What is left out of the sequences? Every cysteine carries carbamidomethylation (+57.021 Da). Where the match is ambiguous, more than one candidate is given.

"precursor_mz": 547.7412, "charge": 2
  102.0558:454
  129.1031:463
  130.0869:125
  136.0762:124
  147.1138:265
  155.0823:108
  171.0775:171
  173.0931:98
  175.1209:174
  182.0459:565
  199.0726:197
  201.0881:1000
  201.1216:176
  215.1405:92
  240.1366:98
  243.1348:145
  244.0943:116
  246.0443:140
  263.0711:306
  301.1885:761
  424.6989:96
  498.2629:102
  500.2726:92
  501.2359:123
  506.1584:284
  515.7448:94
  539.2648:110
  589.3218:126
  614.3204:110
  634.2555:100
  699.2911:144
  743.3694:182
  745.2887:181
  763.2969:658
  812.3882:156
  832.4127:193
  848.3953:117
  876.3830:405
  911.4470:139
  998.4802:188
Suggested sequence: DM(ox)NEKELEA
Match confidence: 0.99
Modified residues: oxidation on M2
Intensity explained: 50%
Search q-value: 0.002
Precursor neutral mass: 1093.468 Da
Termini: one end was not made by the enzyme
Stretches of unproven order: D1-M2, N3-E4, E8-A9
Fragment assignments: 589.3218 = y5; 832.4127 = y7; 263.0711 = b2; 506.1584 = b4; 634.2555 = b5; 763.2969 = b6; 876.3830 = b7; 201.0881 = y2-18; 199.0726 = b2-64; 699.2911 = b6-64; 745.2887 = b6-18; 812.3882 = b7-64; 848.3953 = a7; 515.7448 = precursor-64^2+; 500.2726 = int EKEL; 501.2359 = int NEKE; 102.0558 = imm E

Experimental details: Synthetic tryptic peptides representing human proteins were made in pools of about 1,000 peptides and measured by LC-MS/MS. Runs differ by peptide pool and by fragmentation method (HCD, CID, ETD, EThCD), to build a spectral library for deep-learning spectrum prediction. Recorded for this sample: run type: standard; material: synthetic tryptic peptide pool. Fragment spectra were generated by HCD and measured on Orbitrap Fusion ETD. Origin: chemical peptide synthesis.